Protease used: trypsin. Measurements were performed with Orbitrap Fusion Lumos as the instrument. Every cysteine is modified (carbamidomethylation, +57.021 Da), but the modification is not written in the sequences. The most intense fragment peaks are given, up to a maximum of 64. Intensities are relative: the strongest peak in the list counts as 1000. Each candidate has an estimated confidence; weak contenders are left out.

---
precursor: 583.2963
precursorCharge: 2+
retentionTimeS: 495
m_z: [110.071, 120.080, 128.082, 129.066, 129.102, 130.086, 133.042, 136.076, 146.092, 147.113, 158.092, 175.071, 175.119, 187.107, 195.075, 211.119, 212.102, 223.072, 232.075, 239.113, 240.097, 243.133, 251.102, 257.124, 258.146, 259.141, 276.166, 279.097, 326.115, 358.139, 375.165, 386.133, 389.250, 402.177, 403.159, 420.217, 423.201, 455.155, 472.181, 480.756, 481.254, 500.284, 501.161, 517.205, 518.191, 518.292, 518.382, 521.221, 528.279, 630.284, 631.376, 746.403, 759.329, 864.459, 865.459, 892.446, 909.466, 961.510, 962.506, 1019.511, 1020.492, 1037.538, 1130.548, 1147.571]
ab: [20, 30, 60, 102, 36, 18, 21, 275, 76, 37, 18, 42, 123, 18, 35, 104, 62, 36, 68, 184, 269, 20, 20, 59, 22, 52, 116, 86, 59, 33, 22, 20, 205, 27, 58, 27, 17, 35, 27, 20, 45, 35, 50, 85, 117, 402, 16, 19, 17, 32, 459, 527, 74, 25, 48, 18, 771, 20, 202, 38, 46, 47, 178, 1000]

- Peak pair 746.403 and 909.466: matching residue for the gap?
  gap=163.063; residue=tyrosine (Y); residue mass=163.063

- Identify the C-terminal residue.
  Arginine, written R.

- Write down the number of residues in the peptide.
  It has 9 residues.

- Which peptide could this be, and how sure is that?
  QQYDIEITR, probability 99%

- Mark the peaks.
  136.076 = Y immonium, 158.092 = y1-17, 175.119 = y1, 239.113 = b2-18, 240.097 = b2-17, 243.133 = internal IE, 251.102 = internal YD-28, 257.124 = b2, 259.141 = y2-17, 276.166 = y2, 279.097 = internal YD, 389.250 = y3, 402.177 = b3-18, 403.159 = b3-17, 500.284 = y4-18, 517.205 = b4-18, 518.191 = b4-17, 518.292 = y4, 521.221 = internal YDIE, 630.284 = b5-18, 631.376 = y5, 746.403 = y6, 759.329 = b6-18, 892.446 = y7-17, 909.466 = y7, 1019.511 = y8-18, 1020.492 = y8-17

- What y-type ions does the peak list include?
  y1, y2, y3, y4, y5, y6 and y7.